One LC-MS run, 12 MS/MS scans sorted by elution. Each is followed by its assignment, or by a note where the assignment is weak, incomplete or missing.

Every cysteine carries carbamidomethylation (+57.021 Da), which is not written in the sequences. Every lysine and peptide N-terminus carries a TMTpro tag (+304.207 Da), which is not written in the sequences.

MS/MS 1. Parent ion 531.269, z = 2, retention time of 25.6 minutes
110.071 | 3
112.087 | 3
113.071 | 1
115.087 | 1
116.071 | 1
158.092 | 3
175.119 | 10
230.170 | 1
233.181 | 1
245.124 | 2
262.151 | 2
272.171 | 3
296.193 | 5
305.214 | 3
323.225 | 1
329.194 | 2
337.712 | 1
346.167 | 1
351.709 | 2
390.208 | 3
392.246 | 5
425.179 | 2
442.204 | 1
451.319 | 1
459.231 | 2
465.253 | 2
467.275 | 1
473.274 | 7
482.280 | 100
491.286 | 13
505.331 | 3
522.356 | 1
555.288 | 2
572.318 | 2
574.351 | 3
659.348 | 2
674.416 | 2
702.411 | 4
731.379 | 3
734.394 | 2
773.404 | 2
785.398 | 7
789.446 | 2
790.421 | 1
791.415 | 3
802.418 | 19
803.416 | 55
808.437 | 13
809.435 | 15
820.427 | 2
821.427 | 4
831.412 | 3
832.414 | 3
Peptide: SLS[Phospho]GTGR, probability 60% / SIS[Phospho]ASGR, probability 25%
Peak identities (best match):
imm. R-17 112.087
y1-17 158.092
y1 175.119
tag ion 305.214
y4 390.208
b1 392.246
y5-98 459.231
precursor-98^2+ 482.280
b2 505.331
y6-98 572.318
b3-98 574.351
b6-98 789.446

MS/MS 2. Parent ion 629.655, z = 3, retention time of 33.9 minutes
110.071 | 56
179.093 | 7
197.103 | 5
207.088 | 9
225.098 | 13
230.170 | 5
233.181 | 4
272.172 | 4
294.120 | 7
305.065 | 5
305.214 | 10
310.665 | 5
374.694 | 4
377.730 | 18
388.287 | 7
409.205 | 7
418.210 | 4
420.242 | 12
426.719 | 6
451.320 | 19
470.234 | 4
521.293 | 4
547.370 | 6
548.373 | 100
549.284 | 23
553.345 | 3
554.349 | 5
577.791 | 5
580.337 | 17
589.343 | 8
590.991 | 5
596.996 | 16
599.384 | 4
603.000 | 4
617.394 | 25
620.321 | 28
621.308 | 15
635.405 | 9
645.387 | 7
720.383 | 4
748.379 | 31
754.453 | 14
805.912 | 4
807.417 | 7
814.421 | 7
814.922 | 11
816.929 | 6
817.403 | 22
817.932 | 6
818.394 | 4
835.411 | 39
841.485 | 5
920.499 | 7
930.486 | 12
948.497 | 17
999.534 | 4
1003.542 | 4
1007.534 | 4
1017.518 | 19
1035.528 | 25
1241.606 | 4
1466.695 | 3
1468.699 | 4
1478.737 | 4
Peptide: DEAQSLSHS[Phospho]PK, probability 99%
Monoisotopic mass: 1885.9432 Da | Explained intensity: 77% | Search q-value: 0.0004 | Source protein: PDZ domain-containing protein 8 (PDZD8, Q8NEN9)
Peak identities:
imm. H 110.071
internal-SH-28 197.103
internal-SH-18 207.088
internal-SH 225.098
internal-HS[Phospho] 305.065
tag ion 305.214
y4-98^2+ 377.730
y4-17^2+ 418.210
b1 420.242
y4^2+ 426.719
y1 451.320
y5^2+ 470.234
a2 521.293
y2 548.373
b2 549.284
b8-18^2+ 577.791
precursor-98^3+ 596.996
y3-98 617.394
b3 620.321
b9-98^2+ 621.308
a4 720.383
b4 748.379
y4-98 754.453
a5 807.417
b5-18 817.403
b5 835.411
y5-98 841.485
a6 920.499
b6-18 930.486
b6 948.497
a7 1007.534
b7-18 1017.518
b7 1035.528
b9-98 1241.606

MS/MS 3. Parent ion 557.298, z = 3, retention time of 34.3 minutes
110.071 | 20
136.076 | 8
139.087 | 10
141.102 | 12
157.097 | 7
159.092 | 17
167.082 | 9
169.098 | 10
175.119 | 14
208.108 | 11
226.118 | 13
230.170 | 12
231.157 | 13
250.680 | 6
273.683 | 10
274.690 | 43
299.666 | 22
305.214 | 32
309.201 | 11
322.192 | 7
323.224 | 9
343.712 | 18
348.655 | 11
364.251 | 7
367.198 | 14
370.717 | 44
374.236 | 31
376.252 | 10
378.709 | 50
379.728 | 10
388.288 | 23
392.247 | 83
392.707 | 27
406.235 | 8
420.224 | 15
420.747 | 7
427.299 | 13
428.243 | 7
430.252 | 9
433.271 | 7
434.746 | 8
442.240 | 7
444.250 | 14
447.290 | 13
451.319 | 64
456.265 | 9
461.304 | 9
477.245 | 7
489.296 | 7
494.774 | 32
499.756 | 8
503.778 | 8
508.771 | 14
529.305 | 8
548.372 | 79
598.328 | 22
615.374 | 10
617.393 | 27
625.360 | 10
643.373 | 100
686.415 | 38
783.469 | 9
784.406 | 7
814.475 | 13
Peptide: SPPGPAGSS[Phospho]PK, probability 98%
Monoisotopic mass: 1668.8733 Da | Explained intensity: 43% | Source protein: Zinc finger protein 408 (ZNF408, Q9H9D4)
Peak identities:
internal-GPA 226.118
y2^2+ 274.690
tag ion 305.214
y3-98^2+ 309.201
a1 364.251
b1 392.247
internal-PPGPA 420.224
y1 451.319
a2 461.304
internal-PPGPAG 477.245
b2 489.296
y2 548.372
a4 615.374
y3-98 617.393
b4-18 625.360
b4 643.373

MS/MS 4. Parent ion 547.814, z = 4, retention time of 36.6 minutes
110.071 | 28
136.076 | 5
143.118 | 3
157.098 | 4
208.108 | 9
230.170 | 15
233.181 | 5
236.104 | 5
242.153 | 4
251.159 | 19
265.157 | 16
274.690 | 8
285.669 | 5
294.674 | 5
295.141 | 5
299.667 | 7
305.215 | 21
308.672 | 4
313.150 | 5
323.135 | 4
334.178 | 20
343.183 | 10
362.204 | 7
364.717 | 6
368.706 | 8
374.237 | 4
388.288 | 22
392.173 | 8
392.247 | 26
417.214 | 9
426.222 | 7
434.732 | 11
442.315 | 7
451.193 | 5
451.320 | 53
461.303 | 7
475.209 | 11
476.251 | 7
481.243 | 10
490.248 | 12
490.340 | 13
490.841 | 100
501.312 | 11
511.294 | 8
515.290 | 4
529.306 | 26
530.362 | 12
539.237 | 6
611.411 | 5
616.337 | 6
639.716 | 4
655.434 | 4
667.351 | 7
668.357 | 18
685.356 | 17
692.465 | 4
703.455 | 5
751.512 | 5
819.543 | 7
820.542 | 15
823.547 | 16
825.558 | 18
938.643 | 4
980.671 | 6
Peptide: SHSS[Phospho]PSQIPKK, probability 98%
Monoisotopic mass: 2187.2235 Da | Explained intensity: 54% | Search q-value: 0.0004 | Source protein: Inactive tyrosine-protein kinase PEAK1 (PEAK1, Q9H792)
Peak identities:
imm. H 110.071
b2^2+ 265.157
internal-PSQ-18 295.141
b3-18^2+ 299.667
tag ion 305.215
b3^2+ 308.672
internal-PSQ 313.150
b4-98^2+ 343.183
b4^2+ 392.173
b1 392.247
y2^2+ 442.315
y1 451.320
b6-18^2+ 475.209
y3^2+ 490.841
a2 501.312
b2-18 511.294
b2 529.306
internal-PK 530.362
b7-18^2+ 539.237
y5^2+ 611.411
b3 616.337
b4-98 685.356
y7^2+ 703.455
y3 980.671

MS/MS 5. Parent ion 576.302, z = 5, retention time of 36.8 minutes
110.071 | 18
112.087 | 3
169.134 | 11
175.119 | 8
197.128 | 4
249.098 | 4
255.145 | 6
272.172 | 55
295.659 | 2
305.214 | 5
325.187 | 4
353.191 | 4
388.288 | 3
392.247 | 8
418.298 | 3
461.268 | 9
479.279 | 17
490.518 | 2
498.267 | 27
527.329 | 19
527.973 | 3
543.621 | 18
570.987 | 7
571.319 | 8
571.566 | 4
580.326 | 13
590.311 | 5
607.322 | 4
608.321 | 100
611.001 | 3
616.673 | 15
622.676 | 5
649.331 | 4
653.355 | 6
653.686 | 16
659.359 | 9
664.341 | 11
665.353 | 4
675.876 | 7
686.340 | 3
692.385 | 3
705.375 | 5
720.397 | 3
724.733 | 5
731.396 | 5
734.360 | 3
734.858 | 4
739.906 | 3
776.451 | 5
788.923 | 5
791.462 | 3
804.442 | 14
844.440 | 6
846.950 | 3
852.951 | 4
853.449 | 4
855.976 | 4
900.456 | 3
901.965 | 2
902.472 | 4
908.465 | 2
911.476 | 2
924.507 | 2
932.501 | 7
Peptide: SSEPVQHEESIRKPS[Phospho]PEPR, probability 95%
Monoisotopic mass: 2876.4679 Da | Explained intensity: 62% | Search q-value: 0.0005 | Source protein: Tight junction protein 2 (TJP2, Q9UDY2)
Peak identities:
imm. H 110.071
imm. R-17 112.087
internal-PV-28 169.134
y1 175.119
internal-PV 197.128
y2-17 255.145
y2 272.172
tag ion 305.214
internal-PVQ 325.187
b1 392.247
b2-18 461.268
b2 479.279
y4 498.267
a3 580.326
b3-18 590.311
b3 608.321
y13^3+ 649.331
y6-98 664.341
b4 705.375
a5 776.451
y11-98^2+ 791.462
b5 804.442
y12-98^2+ 855.976
y13-98^2+ 924.507
b6 932.501

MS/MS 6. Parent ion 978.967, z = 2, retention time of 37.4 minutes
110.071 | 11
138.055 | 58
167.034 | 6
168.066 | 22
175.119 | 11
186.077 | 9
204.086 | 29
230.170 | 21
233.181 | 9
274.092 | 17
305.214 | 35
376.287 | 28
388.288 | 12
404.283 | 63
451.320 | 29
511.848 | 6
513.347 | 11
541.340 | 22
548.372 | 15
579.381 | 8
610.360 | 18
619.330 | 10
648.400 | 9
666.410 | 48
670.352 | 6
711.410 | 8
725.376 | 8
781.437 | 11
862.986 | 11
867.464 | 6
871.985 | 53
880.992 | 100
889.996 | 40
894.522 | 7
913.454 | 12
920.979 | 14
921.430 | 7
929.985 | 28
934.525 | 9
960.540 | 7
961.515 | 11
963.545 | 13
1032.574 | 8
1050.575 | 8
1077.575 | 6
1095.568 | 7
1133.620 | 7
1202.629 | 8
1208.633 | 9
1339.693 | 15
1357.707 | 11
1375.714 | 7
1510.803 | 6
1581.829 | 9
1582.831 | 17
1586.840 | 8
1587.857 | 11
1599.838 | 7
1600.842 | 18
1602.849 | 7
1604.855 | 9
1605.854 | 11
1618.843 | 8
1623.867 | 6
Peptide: VHS[Phospho]TSS[Phospho]LDSQK, probability 75% / VHST[Phospho]SS[Phospho]LDSQK, probability 15% / VHS[Phospho]TS[Phospho]SLDSQK, probability 10%
The fragments leave the site open.
Source protein: Spatacsin (SPG11, Q96JI7)
Peak identities (best match):
imm. H 110.071
tag ion 305.214
a1 376.287
b1 404.283
y1 451.320
a2 513.347
b2 541.340
y2 579.381
b3-98 610.360
y3-18 648.400
y3 666.410
b4-98 711.410
y4 781.437
y5 894.522
precursor-98^2+ 929.985
y6-98 963.545
y7-98 1050.575

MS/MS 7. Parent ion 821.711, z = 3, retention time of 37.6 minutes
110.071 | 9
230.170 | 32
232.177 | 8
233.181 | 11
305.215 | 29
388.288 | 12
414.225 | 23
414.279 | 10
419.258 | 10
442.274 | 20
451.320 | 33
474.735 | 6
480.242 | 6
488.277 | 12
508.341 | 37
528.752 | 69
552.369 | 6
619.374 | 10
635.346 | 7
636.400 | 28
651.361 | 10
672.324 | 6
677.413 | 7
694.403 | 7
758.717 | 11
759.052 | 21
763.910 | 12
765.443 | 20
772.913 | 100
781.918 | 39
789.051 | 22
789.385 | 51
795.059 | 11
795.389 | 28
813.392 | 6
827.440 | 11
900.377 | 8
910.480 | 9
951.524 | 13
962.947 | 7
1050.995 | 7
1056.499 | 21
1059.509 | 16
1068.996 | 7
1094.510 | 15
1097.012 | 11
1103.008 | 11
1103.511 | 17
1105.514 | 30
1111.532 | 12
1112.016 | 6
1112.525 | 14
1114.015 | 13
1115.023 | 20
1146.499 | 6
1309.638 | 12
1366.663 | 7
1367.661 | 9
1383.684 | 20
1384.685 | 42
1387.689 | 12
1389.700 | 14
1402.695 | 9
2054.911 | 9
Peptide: HGGRDCS[Phospho]PTCWEQGK, probability 99%
Monoisotopic mass: 2462.1118 Da | Explained intensity: 37% | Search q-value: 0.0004 | Source protein: Inactive tyrosine-protein kinase PRAG1 (PRAG1, Q86YV5)
Peak identities:
imm. H 110.071
tag ion 305.215
b5^2+ 414.225
a1 414.279
b1 442.274
y1 451.320
y2 508.341
b7-98^2+ 528.752
y3-17 619.374
y3 636.400
b4-18 694.403
y4 765.443
precursor-98^3+ 789.051
precursor-98^3+ M+1 789.385
b5 827.440
y5 951.524
b7-98 1056.499

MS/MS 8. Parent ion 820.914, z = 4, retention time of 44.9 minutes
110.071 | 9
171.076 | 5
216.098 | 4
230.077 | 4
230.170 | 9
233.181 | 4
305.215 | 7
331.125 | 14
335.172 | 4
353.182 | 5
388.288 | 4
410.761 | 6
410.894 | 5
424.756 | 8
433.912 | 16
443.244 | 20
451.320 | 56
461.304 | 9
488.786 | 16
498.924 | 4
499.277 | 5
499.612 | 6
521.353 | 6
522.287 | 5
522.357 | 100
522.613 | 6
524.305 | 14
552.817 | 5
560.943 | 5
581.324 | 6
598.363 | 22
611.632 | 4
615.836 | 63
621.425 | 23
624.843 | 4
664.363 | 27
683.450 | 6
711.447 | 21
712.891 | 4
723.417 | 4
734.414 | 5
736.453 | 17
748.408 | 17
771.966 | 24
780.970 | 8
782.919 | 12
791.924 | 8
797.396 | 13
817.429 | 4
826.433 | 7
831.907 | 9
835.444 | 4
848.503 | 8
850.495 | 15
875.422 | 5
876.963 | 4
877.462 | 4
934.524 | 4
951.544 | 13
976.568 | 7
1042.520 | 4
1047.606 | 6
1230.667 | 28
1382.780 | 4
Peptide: GVHIHQAGGS[Phospho]PPASSTSSSSLTNDVAK, probability 99%
Monoisotopic mass: 3279.6382 Da | Explained intensity: 75% | Source protein: Regulatory-associated protein of mTOR (RPTOR, Q8N122)
Peak identities:
imm. H 110.071
internal-TN 216.098
internal-ND 230.077
tag ion 305.215
internal-TND 331.125
internal-PPAS 353.182
b5^2+ 424.756
y1 451.320
b2 461.304
b6^2+ 488.786
y2 522.357
b7^2+ 524.305
b8^2+ 552.817
b14^3+ 560.943
b9^2+ 581.324
b3 598.363
b10-98^2+ 615.836
y3 621.425
b11-98^2+ 664.363
a4 683.450
b4 711.447
b12-98^2+ 712.891
y4 736.453
b13-98^2+ 748.408
b14-98^2+ 791.924
b13^2+ 797.396
b14-18^2+ 831.907
b15-98^2+ 835.444
b5 848.503
y5 850.495
b15-18^2+ 875.422
y6-17 934.524
y6 951.544
b6 976.568
b7 1047.606
b10-98 1230.667

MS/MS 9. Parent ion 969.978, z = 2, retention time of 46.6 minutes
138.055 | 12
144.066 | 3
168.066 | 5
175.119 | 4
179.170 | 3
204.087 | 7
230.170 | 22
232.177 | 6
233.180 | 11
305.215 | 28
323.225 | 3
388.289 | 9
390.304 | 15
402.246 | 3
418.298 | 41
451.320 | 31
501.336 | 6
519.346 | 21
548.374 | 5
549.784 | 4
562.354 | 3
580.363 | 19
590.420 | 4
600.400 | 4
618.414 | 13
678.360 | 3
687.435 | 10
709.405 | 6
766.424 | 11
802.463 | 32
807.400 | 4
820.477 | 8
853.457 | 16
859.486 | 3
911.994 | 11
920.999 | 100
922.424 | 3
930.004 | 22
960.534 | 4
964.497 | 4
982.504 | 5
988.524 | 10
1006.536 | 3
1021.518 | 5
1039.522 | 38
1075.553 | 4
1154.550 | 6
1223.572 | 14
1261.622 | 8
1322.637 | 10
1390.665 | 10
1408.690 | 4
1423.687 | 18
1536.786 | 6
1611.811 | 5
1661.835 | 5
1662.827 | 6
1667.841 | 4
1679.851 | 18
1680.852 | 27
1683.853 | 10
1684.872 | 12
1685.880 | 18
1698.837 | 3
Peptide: LTVS[Phospho]DGESGEEK, probability 99%
Monoisotopic mass: 1937.9480 Da | Explained intensity: 65% | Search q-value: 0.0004 | Source protein: Transcriptional regulator ATRX (ATRX, P46100)
Peak identities:
tag ion 305.215
a1 390.304
b1 418.298
y1 451.320
b2-18 501.336
b2 519.346
y2-18 562.354
y2 580.363
a3 590.420
b3-18 600.400
b3 618.414
b4-98 687.435
y3 709.405
y4 766.424
b5-98 802.463
y5 853.457
b6-98 859.486
precursor-98^2+ 920.999
y6-18 964.497
y6 982.504
b7-98 988.524
y7-18 1021.518
y7 1039.522
b8-98 1075.553
y8 1154.550
y9-98 1223.572
b10-98 1261.622
y10-98 1322.637
b11-98 1390.665
y11-98 1423.687

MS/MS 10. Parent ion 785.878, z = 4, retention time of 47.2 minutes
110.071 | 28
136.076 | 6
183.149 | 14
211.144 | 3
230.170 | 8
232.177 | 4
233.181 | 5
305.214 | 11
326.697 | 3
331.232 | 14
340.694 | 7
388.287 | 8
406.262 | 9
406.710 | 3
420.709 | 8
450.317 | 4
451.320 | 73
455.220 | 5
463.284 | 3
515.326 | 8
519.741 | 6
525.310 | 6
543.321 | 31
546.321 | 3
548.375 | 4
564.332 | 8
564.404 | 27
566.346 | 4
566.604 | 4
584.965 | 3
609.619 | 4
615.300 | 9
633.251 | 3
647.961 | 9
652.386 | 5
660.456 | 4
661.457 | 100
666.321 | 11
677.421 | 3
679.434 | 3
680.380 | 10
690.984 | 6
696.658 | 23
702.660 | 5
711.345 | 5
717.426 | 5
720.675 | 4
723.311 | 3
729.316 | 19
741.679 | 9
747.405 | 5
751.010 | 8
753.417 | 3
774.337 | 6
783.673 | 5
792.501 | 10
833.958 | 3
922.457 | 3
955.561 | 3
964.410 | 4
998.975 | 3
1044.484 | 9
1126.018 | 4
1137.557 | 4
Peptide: THHCS[Phospho]EEKEDEDYMPIK, probability 99%
Monoisotopic mass: 3139.4813 Da | Explained intensity: 71% | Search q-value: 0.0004 | Source protein: Peptidyl-prolyl cis-trans isomerase-like 4 (PPIL4, Q8WUA2)
Peak identities:
imm. H 110.071
imm. Y 136.076
internal-PI-28 183.149
internal-PI 211.144
tag ion 305.214
y3^2+ 331.232
b3^2+ 340.694
b1 406.262
b4^2+ 420.709
y1 451.320
b5-98^2+ 455.220
a2 515.326
b6-98^2+ 519.741
b2-18 525.310
b2 543.321
y2 564.404
b8^3+ 566.604
b9^3+ 609.619
b7^2+ 633.251
b10^3+ 647.961
a3 652.386
y3 661.457
b3 680.380
b12^3+ 729.316
b13^3+ 783.673
y4 792.501
b10-98^2+ 922.457
y5 955.561
b12-98^2+ 1044.484
b13-98^2+ 1126.018

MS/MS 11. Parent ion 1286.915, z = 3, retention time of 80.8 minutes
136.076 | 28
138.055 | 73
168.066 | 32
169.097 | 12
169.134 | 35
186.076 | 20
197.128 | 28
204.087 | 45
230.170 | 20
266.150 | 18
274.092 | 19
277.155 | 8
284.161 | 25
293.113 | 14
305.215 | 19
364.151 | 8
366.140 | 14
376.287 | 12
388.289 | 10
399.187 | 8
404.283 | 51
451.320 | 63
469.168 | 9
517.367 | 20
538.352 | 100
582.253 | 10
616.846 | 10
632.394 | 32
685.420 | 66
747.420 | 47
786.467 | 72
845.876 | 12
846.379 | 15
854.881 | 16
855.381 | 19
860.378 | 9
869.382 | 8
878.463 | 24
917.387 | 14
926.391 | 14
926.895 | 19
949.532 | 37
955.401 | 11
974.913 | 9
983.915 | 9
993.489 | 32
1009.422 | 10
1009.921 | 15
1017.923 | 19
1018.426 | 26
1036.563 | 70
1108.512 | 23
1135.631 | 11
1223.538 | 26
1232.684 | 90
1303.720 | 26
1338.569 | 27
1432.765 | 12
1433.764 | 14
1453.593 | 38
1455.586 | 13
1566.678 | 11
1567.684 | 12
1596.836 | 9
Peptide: VLDDMDDDDDLS[Phospho]TDGGSLYEAPVSYTFSK, probability 45% / VLDDMDDDDDLST[Phospho]DGGSLYEAPVSYTFSK, probability 35% / VLDDMDDDDDLSTDGGS[Phospho]LYEAPVSYTFSK, probability 15%
The fragments leave the site open.
Source protein: Cingulin-like protein 1 (CGNL1, Q0VF96)
Peak identities (best match):
imm. Y 136.076
internal-AP 169.097
internal-PV-28 169.134
internal-PV 197.128
internal-PVS-18 266.150
internal-LY 277.155
internal-PVS 284.161
internal-YE 293.113
tag ion 305.215
internal-YEA 364.151
a1 376.287
b1 404.283
y1 451.320
b2 517.367
y2 538.352
y8^2+ 616.846
b3 632.394
y3 685.420
b4 747.420
y4 786.467
b5 878.463
y5 949.532
b6 993.489
y6 1036.563
b7 1108.512
y7 1135.631
b8 1223.538
y8 1232.684
y9 1303.720
b9 1338.569
y10 1432.765
y10 M+1 1433.764
b10 1453.593
b11 1566.678
b11 M+1 1567.684

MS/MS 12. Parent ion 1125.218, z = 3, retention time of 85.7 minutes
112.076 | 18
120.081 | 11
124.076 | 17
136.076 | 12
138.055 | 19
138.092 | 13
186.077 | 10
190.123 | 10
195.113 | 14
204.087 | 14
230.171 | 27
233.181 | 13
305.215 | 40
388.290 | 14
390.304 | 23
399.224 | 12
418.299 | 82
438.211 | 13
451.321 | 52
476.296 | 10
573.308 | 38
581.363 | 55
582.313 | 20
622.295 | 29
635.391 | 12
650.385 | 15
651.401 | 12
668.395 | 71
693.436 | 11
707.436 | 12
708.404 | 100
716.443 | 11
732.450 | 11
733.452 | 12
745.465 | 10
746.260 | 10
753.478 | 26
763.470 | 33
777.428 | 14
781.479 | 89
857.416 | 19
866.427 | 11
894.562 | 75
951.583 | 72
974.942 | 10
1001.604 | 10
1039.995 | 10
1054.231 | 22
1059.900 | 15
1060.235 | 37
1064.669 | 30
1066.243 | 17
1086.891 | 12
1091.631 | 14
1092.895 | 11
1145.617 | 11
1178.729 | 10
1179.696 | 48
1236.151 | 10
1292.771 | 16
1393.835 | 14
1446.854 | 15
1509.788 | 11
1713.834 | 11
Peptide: LYSLLGIDLTAPSNNSS[Phospho]PRDS[Phospho]PCK, probability 85%
Monoisotopic mass: 3372.6323 Da | Explained intensity: 61% | Source protein: Protein strawberry notch homolog 1 (SBNO1, A3KN83)
Peak identities:
imm. Y 136.076
tag ion 305.215
a1 390.304
internal-LGID 399.224
b1 418.299
y1 451.321
y7-98^2+ 573.308
b2 581.363
y7^2+ 622.295
b3-18 650.385
b3 668.395
y3 708.404
b4-18 763.470
y4-98 777.428
b4 781.479
b5 894.562
b6 951.583
b7 1064.669
b8 1179.696
b9 1292.771
b10 1393.835
b11-18 1446.854

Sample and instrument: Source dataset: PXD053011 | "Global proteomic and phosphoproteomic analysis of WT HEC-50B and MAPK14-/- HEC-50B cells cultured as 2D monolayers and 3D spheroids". Sample species: Homo sapiens. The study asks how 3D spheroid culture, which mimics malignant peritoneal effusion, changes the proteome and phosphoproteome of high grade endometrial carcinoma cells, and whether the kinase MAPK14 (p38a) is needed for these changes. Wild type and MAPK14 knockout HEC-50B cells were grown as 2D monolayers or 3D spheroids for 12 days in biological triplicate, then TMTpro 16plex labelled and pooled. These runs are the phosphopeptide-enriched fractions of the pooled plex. The sample: strain: HEC-50B; material: cells; time: 12 days culture; extract: phosphopeptides (Fe-NTA enrichment); mixed conditions: wild type and MAPK14 knockout, 2D monolayer and 3D spheroid; fraction: 2. The sample was digested using trypsin. Fragmentation by HCD; spectra measured on Orbitrap Exploris 480.